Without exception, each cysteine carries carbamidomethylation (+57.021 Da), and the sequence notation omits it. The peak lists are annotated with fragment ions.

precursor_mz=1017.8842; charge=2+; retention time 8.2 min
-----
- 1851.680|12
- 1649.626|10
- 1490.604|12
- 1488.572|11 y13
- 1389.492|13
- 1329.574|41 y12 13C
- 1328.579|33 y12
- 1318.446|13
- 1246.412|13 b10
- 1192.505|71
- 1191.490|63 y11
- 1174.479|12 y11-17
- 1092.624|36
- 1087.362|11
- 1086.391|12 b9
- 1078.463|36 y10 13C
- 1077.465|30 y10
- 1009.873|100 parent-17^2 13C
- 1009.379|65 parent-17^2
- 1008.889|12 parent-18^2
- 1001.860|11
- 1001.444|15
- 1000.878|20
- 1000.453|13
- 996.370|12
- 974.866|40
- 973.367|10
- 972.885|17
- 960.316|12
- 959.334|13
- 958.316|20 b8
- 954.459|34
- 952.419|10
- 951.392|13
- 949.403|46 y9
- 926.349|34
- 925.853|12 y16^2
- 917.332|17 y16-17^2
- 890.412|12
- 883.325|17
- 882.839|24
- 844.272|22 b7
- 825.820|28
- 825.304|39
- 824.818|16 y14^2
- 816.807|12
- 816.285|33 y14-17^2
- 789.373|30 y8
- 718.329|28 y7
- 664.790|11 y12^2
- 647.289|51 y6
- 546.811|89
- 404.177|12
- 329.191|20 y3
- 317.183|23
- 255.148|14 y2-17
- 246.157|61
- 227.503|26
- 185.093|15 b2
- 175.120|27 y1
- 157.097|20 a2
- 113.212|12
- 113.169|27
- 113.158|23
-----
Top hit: SPSDCCHNQCAAGCTGPR - 99%
Modifications: only the fixed ones; Monoisotopic mass: 2033.7560 Da; Intensity explained: 49%; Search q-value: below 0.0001; Taxon: Bos taurus; Neutral mass: 2033.754 Da; Order taken from the database: S1-P2, S3-D4, G13-T15, G16-P17

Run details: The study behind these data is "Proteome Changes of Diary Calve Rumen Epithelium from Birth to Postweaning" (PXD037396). This sample is of Bos taurus origin. Sample details: strain: Holstein; material: rumen epithelium. The protease used was trypsin. Instrument: Q Exactive HF; fragmentation: HCD.